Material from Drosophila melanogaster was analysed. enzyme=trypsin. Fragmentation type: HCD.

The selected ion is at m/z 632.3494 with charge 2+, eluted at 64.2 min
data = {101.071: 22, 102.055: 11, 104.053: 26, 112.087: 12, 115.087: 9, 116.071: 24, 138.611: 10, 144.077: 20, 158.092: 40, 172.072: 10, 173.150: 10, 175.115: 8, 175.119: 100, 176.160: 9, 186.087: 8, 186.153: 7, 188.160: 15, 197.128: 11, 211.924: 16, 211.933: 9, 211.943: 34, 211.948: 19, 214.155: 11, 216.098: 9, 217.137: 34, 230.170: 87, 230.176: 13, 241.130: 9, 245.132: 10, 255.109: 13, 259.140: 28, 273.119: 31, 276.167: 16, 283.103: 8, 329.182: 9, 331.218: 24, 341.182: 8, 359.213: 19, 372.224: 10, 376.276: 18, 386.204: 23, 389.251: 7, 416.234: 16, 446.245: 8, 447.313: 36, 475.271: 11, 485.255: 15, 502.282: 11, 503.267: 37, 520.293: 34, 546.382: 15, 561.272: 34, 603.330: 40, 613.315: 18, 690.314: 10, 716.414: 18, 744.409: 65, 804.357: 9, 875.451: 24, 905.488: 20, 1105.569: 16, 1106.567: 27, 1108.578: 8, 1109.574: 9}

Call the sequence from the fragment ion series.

Precursor neutral mass is 1262.684 Da (m/z 632.3494, charge state 2+).

The y ladder begins at 19.018 (water plus a proton) and is read from the C-terminus:
y1 175.119: +156.101 = R
y2 276.167: +101.048 = T
y3 389.251: +113.084 = L/I
y4 520.293: +131.042 = M
y 905.488: +385.195 = an unread stretch
Delta (MH+ - last y): 358.20 = E with the terminal +229.16

Reading from the N-terminal end, the b series starts at a proton (1.007):
b1 359.213: +358.206 = E with the terminal +229.16
b2 416.234: +57.021 = G
b3 503.267: +87.033 = S
b5 744.409: +241.142 = tentatively L/I + Q, order unknown
b6 875.451: +131.042 = M
Delta mass, final b ion to full peptide (MH+ minus water): 370.23 = an unread stretch

Sequence with mass gaps: (tmt)-EGS<gap 241.142>MLTR. Mass does not tell L from I, so L stands for either.

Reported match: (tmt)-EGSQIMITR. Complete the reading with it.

QI accounts for the 241.142 gap (calc. 241.143).
Peptide mass: 1262.686 Da (calculated).

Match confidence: 99%
Peak assignments:
- 175.119: y1
- 276.167: y2
- 389.251: y3
- 520.293: y4
- 905.488: y8
- 359.213: b1
- 416.234: b2
- 503.267: b3
- 744.409: b5
- 875.451: b6
- 158.092: y1-NH3
- 259.140: y2-NH3
- 372.224: y3-NH3
- 502.282: y4-H2O
- 485.255: b3-H2O
- 613.315: b4-H2O
- 331.218: a1
- 475.271: a3
- 716.414: a5
- 216.098: SQ internal
- 217.137: IM-CO internal
- 245.132: IM internal
- 255.109: GSQ-H2O internal
- 273.119: GSQ internal
- 329.182: SQI internal
- 386.204: GSQI internal
- 101.071: imm Q
- 102.055: imm E
- 104.053: imm M
- 112.087: imm R-NH3
- 230.170: cleaved tag